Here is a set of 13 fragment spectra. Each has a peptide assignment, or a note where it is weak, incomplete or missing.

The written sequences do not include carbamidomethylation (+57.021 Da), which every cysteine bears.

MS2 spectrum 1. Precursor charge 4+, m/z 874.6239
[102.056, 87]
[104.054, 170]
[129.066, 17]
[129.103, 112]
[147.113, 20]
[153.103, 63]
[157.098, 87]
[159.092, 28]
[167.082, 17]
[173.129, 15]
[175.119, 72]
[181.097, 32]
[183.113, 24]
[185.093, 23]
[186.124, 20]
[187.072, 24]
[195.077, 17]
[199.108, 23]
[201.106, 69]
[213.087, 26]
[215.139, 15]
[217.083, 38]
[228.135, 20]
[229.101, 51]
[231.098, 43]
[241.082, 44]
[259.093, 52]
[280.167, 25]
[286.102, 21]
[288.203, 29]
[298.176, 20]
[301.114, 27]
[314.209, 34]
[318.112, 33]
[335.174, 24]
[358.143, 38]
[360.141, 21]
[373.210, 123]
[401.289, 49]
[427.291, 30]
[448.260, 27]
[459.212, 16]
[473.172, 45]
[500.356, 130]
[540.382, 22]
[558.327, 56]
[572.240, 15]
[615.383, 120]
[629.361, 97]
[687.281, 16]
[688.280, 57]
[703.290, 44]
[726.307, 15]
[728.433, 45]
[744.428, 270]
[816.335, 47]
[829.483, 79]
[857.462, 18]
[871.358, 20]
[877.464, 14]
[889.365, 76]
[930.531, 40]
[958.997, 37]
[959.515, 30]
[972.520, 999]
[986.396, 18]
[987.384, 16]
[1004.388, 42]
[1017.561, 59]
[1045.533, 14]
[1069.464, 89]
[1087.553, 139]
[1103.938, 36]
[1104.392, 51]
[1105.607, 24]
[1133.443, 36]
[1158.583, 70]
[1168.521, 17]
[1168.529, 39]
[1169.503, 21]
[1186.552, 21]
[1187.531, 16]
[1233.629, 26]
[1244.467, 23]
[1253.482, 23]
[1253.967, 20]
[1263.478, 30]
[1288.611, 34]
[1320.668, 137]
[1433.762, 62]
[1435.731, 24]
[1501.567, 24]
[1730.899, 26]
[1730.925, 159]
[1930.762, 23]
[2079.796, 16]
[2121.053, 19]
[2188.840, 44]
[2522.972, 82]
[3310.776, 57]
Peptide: EEADGNKMEEEEGAKGEDEEMADPMEDVIIR
Confidence in the match: highly likely, 90%
Ion assignments: a1 102.056, imm. M 104.054, GA internal 129.066, y1 175.119, DP-CO internal 185.093, KG internal 186.124, AD internal 187.072, PM-CO internal 201.106, DP internal 213.087, PM internal 229.101, a2 231.098, b2-H2O 241.082, b2 259.093, y2 288.203, MAD internal 318.112, PME internal 358.143, y3 401.289, DPME internal 473.172, y4 500.356, PMEDV internal 572.240, y5 615.383, b7-H2O 726.307, y6 744.428, y7-H2O 857.462, y8 972.520, b9-H2O 986.396, y9 1087.553, b20 2+ 1103.938, b10 1133.443, y10 1158.583, b11-H2O 1244.467, b23-H2O 2+ 1253.482, b23-NH3 2+ 1253.967, b14-H2O 1501.567, b18-H2O 1930.762, b20-H2O 2188.840

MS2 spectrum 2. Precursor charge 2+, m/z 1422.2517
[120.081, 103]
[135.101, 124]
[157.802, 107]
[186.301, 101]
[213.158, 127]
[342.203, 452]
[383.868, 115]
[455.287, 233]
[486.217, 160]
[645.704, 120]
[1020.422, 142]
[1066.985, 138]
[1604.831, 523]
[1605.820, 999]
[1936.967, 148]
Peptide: IVEIINEELWPNPLQFYLLSEGAR
Confidence in the match: about even, 60%
Lower-ranked matches: another sequence or form - about even, 40%
Ion assignments: imm. F 120.081, b2 213.158, b3 342.203, b4 455.287, INEE internal 486.217, y14 1604.831

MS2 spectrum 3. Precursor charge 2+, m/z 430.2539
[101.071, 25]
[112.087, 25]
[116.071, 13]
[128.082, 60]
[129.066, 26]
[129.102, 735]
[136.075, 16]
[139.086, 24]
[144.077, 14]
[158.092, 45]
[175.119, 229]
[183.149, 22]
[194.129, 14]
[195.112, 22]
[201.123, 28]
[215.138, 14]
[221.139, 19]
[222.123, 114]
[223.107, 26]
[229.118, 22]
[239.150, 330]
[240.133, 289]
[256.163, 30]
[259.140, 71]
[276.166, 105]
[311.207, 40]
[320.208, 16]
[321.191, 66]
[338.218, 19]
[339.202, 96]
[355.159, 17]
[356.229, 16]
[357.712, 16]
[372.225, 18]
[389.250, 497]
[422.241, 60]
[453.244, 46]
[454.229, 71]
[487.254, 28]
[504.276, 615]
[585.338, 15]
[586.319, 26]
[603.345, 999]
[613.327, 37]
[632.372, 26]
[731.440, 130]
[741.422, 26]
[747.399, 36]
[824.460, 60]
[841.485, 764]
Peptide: QKVDLTR
Confidence in the match: almost certain, 99%
Ion assignments: a1 101.071, imm. R-NH3 112.087, y1-NH3 158.092, y1 175.119, DL-CO internal 201.123, LT internal 215.138, DL internal 229.118, b2-H2O 239.150, b2-NH3 240.133, y2-NH3 259.140, y2 276.166, b3-H2O 338.218, b3-NH3 339.202, b3 356.229, y6-NH3 2+ 357.712, y3-NH3 372.225, y3 389.250, b4-H2O 453.244, b4-NH3 454.229, y4-NH3 487.254, y4 504.276, y5-H2O 585.338, y5-NH3 586.319, y5 603.345, y6 731.440

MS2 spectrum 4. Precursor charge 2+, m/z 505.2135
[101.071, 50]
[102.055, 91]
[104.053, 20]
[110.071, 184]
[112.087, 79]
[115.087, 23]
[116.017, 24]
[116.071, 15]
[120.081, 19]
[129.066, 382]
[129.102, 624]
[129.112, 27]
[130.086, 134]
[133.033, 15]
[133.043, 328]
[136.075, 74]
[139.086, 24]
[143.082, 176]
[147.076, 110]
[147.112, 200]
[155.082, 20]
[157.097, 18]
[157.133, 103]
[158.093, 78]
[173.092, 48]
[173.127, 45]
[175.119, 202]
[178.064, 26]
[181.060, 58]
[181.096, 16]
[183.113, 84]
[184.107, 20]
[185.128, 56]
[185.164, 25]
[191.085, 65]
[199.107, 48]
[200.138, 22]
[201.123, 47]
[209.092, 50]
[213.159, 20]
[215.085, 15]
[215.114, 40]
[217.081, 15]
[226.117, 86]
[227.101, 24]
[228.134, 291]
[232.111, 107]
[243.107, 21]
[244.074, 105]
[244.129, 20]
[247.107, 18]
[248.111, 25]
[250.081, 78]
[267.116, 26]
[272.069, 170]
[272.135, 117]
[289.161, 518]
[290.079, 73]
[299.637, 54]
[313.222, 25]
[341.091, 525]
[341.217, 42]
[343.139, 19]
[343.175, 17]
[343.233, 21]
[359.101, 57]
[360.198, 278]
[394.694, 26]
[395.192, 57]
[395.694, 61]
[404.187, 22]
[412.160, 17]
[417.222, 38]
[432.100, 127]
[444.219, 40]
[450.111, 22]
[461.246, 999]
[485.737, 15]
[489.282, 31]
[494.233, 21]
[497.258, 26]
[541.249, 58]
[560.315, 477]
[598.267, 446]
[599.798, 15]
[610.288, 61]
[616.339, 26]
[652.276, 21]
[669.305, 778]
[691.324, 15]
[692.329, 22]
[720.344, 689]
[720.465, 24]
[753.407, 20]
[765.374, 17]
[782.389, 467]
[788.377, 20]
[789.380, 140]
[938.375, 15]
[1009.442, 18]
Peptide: ECCVTAGGR
Confidence in the match: almost certain, 99%
Ion assignments: a1 102.055, imm. R-NH3 112.087, imm. R 129.112, imm. C(cam) 133.043, y1-NH3 158.093, y1 175.119, y2-NH3 215.114, b2-H2O 272.069, y3-NH3 272.135, y3 289.161, b2 290.079, y4-NH3 343.175, y4 360.198, b3-H2O 432.100, y5-NH3 444.219, b3 450.111, y5 461.246, y6 560.315, y7 720.344

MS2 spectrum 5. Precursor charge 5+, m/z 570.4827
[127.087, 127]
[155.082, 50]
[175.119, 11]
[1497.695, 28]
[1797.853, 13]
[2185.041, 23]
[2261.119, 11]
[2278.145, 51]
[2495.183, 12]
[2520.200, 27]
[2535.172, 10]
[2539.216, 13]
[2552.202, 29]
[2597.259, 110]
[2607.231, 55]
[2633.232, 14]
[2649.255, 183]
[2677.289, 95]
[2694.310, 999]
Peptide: GPPGTTPVAASPSRASSSPGRGGSSEPGSPR
Confidence in the match: about even, 60%
Lower-ranked matches: another sequence or form - about even, 40%
Ion assignments: a2 127.087, b2 155.082, y1 175.119, y19-H2O 1797.853, y28 2597.259, y29-NH3 2677.289, y29 2694.310

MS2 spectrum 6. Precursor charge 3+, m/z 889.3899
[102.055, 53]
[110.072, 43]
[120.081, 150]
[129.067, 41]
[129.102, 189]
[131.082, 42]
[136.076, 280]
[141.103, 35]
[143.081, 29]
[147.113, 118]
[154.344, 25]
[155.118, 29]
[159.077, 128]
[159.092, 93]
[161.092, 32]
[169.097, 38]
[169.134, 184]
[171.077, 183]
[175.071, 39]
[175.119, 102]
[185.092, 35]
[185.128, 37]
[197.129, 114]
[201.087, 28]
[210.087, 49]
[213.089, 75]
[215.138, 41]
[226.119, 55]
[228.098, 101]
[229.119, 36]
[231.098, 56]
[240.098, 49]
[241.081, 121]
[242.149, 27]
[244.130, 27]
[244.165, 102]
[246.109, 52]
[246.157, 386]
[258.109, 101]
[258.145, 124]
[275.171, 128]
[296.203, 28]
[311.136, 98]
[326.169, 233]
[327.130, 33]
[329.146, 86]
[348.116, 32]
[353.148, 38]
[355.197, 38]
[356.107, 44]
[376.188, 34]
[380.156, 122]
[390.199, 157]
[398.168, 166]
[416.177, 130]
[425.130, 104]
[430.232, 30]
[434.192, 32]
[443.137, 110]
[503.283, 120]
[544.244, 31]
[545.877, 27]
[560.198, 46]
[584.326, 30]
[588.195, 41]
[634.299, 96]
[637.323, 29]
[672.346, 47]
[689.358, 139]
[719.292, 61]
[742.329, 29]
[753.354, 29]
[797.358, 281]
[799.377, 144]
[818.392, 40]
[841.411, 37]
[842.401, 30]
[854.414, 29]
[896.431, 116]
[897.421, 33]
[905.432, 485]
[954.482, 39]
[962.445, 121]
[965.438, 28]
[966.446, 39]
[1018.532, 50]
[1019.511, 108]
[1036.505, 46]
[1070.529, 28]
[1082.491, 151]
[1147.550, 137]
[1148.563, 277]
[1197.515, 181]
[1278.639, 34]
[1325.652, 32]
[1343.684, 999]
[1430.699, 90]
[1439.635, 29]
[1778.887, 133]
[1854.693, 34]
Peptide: EEDSYLFDLDNKDGEVYCIDAR
Confidence in the match: highly likely, 90%
Ion assignments: a1 102.055, imm. F 120.081, imm. Y 136.076, y1 175.119, a2 231.098, b2-H2O 241.081, y2 246.157, b3-H2O 356.107, LFD internal 376.188, b4-H2O 443.137, y5 634.299, b6-H2O 719.292, y6 797.358, y7 896.431, y16 2+ 965.438, y9 1082.491, y10 1197.515

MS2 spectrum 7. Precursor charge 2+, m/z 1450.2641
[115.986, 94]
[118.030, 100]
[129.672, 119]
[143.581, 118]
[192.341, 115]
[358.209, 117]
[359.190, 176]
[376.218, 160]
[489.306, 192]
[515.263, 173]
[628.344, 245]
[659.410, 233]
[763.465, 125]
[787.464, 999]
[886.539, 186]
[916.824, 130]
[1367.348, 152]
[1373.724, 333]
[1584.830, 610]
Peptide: LLGFGSALLDNVDPNPENFVGAGIIQTK
Confidence in the match: highly likely, 90%
Ion assignments: y3-H2O 358.209, y3-NH3 359.190, y3 376.218, y4 489.306, b7-H2O 628.344, y6 659.410, y8 787.464, y9 886.539, y13 1373.724, y15 1584.830

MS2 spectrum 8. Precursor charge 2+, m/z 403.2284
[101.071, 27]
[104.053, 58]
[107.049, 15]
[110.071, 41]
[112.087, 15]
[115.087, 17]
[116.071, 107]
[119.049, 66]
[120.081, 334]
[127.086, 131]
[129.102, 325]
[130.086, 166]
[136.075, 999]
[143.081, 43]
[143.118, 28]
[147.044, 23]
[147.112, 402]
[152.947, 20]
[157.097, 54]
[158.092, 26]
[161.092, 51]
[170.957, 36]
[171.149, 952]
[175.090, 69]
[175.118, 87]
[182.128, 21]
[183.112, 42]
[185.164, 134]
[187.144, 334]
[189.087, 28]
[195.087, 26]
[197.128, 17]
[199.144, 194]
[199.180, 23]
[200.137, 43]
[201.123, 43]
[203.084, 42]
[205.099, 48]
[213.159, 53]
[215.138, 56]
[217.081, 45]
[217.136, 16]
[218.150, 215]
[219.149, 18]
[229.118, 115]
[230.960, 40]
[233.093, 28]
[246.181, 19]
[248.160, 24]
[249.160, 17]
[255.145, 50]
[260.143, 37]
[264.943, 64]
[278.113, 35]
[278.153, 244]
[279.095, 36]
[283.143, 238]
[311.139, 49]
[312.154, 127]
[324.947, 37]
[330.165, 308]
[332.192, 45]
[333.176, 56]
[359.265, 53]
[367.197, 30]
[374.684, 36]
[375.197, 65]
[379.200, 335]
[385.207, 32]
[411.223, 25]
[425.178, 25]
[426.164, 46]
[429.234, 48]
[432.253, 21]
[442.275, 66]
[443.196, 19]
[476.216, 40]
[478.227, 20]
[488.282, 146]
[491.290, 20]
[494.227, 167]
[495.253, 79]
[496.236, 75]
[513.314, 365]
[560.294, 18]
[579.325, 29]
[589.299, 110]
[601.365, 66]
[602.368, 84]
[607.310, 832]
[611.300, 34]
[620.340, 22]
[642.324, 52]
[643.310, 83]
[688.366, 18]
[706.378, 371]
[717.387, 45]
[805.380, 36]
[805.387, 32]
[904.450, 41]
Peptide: VVLDTMK
Confidence in the match: almost certain, 99%
Ion assignments: imm. M 104.053, y1-H2O 129.102, y1-NH3 130.086, y1 147.112, a2 171.149, b2 199.144, y2-H2O 260.143, y2 278.153, LDT-H2O internal 312.154, LDT internal 330.165, y3 379.200, VLDT internal 429.234, y4-H2O 476.216, y4 494.227, y5-H2O 589.299, y5 607.310, y6-H2O 688.366, y6 706.378

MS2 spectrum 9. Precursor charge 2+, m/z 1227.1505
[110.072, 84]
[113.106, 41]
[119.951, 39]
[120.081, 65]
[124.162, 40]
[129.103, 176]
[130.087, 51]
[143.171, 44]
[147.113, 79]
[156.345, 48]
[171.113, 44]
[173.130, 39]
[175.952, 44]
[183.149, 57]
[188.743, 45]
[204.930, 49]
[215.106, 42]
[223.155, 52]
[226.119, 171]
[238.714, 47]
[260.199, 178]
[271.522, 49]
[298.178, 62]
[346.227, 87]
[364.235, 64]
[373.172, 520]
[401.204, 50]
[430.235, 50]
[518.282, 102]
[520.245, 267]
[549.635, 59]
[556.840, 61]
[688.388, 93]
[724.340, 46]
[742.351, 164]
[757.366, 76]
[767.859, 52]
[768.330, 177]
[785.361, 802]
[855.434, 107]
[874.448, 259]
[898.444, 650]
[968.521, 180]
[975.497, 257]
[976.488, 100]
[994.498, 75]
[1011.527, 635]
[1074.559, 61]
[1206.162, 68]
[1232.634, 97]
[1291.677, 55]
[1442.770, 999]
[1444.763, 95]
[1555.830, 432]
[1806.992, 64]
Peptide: KLVAAASPSAMLSQSLDLSDRHR
Confidence in the match: about even, 60%
Lower-ranked matches: another sequence or form - about even, 40%
Ion assignments: imm. H 110.072, y7 898.444, y8-NH3 994.498, y8 1011.527, b15 1442.770, b16 1555.830

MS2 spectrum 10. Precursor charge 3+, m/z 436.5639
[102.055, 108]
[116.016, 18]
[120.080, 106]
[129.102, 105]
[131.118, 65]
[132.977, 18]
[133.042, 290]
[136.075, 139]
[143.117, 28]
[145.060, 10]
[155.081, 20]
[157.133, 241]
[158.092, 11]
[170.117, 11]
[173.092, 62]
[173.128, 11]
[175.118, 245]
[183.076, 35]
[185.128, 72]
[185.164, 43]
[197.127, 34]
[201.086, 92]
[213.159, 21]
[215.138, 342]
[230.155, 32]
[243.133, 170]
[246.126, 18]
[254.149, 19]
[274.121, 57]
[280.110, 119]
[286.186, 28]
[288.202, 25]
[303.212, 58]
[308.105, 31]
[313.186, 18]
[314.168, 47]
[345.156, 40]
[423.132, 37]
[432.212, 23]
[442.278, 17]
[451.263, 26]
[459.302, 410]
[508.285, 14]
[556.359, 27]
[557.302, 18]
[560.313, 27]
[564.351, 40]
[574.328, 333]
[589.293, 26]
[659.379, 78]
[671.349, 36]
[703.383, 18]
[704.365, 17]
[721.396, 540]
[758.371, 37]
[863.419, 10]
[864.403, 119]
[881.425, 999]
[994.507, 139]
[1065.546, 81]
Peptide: LEALCFDGVKR
Confidence in the match: almost certain, 99%
Ion assignments: imm. E 102.055, imm. F 120.080, imm. C(cam) 133.042, AL-CO internal 157.133, y1-NH3 158.092, EA-CO internal 173.092, y1 175.118, EA-H2O internal 183.076, AL internal 185.128, EA internal 201.086, a2 215.138, y4 2+ 230.155, b2 243.133, LC-CO internal 246.126, LC internal 274.121, CF-CO internal 280.110, y2-NH3 286.186, y2 303.212, CF internal 308.105, b3 314.168, ALC internal 345.156, CFD internal 423.132, y7-H2O 2+ 432.212, y4-NH3 442.278, y4 459.302, y5-NH3 557.302, y5 574.328, y6-H2O 703.383, y6-NH3 704.365, y6 721.396, y7-H2O 863.419, y7-NH3 864.403, y7 881.425, y8 994.507, y9 1065.546

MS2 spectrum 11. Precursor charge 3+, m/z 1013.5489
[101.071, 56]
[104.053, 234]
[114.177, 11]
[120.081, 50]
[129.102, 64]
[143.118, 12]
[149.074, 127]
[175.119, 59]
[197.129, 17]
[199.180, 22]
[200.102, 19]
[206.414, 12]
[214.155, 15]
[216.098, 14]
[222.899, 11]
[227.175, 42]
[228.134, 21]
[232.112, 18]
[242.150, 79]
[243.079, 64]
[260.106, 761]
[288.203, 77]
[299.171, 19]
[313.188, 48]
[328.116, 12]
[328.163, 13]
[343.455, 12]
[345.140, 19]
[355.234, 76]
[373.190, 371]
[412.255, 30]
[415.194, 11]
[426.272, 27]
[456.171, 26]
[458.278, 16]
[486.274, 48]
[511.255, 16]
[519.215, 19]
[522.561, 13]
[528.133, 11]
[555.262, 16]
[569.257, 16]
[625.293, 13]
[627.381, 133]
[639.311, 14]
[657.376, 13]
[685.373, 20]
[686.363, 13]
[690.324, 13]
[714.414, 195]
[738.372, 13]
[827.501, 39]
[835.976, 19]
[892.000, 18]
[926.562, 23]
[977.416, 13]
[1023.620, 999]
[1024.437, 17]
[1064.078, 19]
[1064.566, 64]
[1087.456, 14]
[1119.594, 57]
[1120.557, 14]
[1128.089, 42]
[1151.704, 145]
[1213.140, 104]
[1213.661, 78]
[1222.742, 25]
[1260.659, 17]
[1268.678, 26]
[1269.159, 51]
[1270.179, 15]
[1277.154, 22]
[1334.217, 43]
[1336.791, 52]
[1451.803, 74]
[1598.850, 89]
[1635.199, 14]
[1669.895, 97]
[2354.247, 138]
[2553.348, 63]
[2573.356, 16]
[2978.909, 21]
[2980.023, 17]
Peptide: MQILQAVQTNELAFDNAKPVISPLELR
Confidence in the match: almost certain, 99%
Ion assignments: imm. Q 101.071, imm. M 104.053, imm. F 120.081, y1 175.119, PV internal 197.129, IL-CO internal 199.180, QA internal 200.102, QI-CO internal 214.155, TN internal 216.098, IL internal 227.175, VQ internal 228.134, a2 232.112, QI internal 242.150, b2-NH3 243.079, b2 260.106, y2 288.203, QAV internal 299.171, LQA internal 313.188, TNE internal 345.140, QIL internal 355.234, b3 373.190, LQAV internal 412.255, ILQA internal 426.272, a4 458.278, b4 486.274, y5 627.381, a6 657.376, b6 685.373, y6 714.414, y7 827.501, y16 2+ 892.000, y8 926.562, y9 1023.620, y19 2+ 1064.078, y20-NH3 2+ 1119.594, y20 2+ 1128.089, y10 1151.704, y22 2+ 1213.140, y11 1222.742, y23-NH3 2+ 1268.678, y12 1336.791, y13 1451.803, y15 1669.895, y21 2354.247, y23 2553.348

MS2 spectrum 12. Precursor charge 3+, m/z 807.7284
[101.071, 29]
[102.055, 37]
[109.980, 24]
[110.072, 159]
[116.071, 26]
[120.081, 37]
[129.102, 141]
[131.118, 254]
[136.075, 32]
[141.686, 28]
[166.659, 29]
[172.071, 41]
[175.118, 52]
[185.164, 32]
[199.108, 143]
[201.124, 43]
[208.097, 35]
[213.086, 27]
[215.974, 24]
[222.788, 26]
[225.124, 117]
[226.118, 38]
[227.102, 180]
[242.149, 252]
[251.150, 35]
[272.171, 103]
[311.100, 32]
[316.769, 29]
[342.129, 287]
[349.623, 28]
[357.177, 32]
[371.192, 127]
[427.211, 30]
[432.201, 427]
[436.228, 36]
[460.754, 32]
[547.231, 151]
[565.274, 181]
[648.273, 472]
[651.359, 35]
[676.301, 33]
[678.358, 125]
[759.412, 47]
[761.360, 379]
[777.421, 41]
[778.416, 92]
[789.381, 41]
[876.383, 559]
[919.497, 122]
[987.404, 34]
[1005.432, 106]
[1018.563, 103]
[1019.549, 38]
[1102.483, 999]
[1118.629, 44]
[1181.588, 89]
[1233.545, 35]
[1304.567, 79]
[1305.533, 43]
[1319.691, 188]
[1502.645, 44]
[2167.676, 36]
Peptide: LQELNAHIVVSDPEDITDCPR
Confidence in the match: almost certain, 99%
Ion assignments: imm. Q 101.071, imm. E 102.055, imm. H 110.072, y1 175.118, PE-CO internal 199.108, DP internal 213.086, b2-NH3 225.124, PE internal 227.102, b2 242.149, HI internal 251.150, y2 272.171, DPE internal 342.129, ELN internal 357.177, b3 371.192, y3 432.201, LNAH internal 436.228, y4 547.231, y5 648.273, y6 761.360, b7-NH3 789.381, y7 876.383, b8 919.497, y8-H2O 987.404, y8 1005.432, b9 1018.563, y9 1102.483, b12 1319.691

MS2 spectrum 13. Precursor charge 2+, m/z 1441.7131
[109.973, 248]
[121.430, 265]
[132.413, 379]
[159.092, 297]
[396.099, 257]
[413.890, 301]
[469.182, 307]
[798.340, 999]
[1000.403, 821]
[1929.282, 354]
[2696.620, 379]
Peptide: (-17.03)-QGSLYHEMAIEPLDDIAAVTDILTQR
Confidence in the match: about even, 60%
Lower-ranked matches: another sequence or form - about even, 40%
Ion assignments: b7 798.340, b9 1000.403

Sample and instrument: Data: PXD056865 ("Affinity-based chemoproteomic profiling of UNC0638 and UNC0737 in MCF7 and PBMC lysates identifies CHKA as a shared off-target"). The material is from Homo sapiens. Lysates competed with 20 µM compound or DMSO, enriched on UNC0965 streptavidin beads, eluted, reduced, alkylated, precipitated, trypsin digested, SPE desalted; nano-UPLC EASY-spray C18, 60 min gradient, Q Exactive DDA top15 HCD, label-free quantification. Cleaved with trypsin. Spectra from Q Exactive. The peak lists were processed by MaxQuant, which moves fragments of known charge to their 1+ m/z.